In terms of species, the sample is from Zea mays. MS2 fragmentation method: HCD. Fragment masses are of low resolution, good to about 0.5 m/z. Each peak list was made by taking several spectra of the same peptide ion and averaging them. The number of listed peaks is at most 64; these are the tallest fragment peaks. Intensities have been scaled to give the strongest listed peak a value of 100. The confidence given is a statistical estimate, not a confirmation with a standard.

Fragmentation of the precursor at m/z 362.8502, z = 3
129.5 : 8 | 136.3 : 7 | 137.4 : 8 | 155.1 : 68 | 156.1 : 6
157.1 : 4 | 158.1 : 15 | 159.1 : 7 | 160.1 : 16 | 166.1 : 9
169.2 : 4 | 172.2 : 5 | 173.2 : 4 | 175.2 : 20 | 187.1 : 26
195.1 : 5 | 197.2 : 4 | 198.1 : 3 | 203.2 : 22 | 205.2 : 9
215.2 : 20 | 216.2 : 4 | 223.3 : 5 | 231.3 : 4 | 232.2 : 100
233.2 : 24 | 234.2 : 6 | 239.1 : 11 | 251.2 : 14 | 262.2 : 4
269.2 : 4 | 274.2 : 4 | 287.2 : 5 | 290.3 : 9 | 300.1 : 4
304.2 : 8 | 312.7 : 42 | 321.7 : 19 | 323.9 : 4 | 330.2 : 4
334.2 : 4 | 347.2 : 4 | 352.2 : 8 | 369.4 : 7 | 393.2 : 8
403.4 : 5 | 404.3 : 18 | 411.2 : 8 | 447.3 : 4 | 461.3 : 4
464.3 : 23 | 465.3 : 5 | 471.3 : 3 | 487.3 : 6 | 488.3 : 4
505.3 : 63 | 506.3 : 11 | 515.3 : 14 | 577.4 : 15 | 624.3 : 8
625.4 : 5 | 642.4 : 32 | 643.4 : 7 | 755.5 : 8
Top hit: VMTLHTGDGR
Estimated confidence: very high
Other contenders: -
Matched intensity: 48%
Order taken from the database: V1-M2
Ions assigned:
- y2, 232.2
- y5, 505.3
- y6-H2O++, 312.7
- y6, 642.4
- a2, 203.2
- y1, 175.2
- y2-NH3 or y6+++, 215.2
- y6++, 321.7
- y4, 404.3
- y5 isotope, 506.3
- y6-H2O, 624.3
- a3, 304.2
- y7, 755.5
- y6 isotope, 643.4
- y5-H2O, 487.3
- y3, 347.2
- b2, 231.3